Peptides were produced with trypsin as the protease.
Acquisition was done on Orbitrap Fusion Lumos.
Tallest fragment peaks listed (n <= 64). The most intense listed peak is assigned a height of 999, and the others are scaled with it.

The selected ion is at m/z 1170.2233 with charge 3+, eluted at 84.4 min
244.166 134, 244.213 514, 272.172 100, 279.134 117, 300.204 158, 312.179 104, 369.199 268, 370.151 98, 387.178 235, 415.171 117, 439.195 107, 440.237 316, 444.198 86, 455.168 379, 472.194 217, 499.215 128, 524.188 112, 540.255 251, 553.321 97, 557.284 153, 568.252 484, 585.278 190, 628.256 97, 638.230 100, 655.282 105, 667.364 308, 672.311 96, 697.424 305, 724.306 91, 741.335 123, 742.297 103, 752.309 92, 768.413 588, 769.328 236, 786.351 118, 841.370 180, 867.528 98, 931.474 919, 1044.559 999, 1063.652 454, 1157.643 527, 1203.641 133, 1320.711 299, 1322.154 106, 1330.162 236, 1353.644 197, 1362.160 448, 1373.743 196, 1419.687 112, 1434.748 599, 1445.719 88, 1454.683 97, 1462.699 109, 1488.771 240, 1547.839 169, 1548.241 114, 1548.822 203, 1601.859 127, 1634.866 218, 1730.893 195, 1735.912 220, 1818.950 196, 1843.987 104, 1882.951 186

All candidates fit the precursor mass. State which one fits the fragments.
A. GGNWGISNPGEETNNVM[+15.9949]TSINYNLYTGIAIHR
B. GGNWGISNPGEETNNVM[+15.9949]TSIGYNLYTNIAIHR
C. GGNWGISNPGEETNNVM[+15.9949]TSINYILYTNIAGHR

C fits best. Number of matched b and y ions: 15 for A, 13 for B and 22 for C.

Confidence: 99%
Annotated peaks: 1044.559: y9 | 931.474: y8 | 1434.748: y12 | 768.413: y7 | 1157.643: y10 | 568.252: b6-NH3 | 1362.160: y24^2+ | 455.168: b5-NH3 | 440.237: y4 | 667.364: y6 | 1320.711: y11 | 369.199: y3 | 1330.162: y24-CH4SO^2+ | 769.328: b8-NH3 | 387.178: a4 | 1735.912: y15 | 1634.866: y14 | 472.194: b5 | 1353.644: y24-NH3^2+ | 1818.950: y16-CH4SO | 585.278: b6 | 1882.951: y16 | 1547.839: y13 | 557.284: a6 | 786.351: b8 | 415.171: b4 | 1462.699: y26^2+ | 655.282: b7-NH3 | 312.179: y2 | 628.256: internal PGEETN | 553.321: y5 | 672.311: b7 | 444.198: a5